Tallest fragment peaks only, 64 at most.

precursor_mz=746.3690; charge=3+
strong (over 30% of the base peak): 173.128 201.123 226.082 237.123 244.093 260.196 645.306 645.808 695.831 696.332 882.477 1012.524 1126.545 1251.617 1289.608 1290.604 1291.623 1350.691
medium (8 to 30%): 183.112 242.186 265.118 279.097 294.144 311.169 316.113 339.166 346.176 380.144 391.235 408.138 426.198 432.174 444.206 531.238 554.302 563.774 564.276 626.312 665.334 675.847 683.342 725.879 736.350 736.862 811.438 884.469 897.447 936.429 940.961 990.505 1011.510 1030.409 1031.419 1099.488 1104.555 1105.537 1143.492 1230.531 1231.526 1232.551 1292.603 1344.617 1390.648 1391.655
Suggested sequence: ENISSEQVVFNGEASKEEIK, 90%
Modified residues: none; Elemental formula: C95H153N25O37; Theoretical neutral mass: 2236.0859 Da; Precursor mass error: -0.3 ppm; Cleavages seen: 9 of 19; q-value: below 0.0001; Organism: Bacillus atrophaeus; Residues the ladder does not order: E1-N2, E6-V8, G12-E18, I19-K20
Explained peaks: y2 (260.196), b2 (244.093), y11 (1251.617), y12 (1350.691), b2-H2O (226.082), y10 (1104.555), y17²⁺ (940.961), y18³⁺ (665.334), y11²⁺ (626.312), y9 (990.505), b3-H2O (339.166), b4-H2O (426.198), b5 (531.238), y12²⁺ (675.847), y16²⁺ (897.447), b4 (444.206), int(SSEQ) (432.174), y2-H2O (242.186)
Likely also present: VTYDEAKEYMLK (2+, m/z 745.37): b2 (201.123), y3 (391.235), y4 (554.302), y5 (683.342), y6 (811.438), y7 (882.477), b8 (936.429), y8 (1011.510), b9 (1099.488), y9 (1126.545), b10 (1230.531), y10 (1289.608), y11 (1390.648)

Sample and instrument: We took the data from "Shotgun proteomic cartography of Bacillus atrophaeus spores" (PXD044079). The sample material stems from Bacillus atrophaeus ATCC 9372. Sample details: strain: ATCC 9372; material: spores; extract: SDS-PAGE single band, trypsin digest. The enzyme used for digestion was trypsin. The spectra were recorded on Q Exactive HF.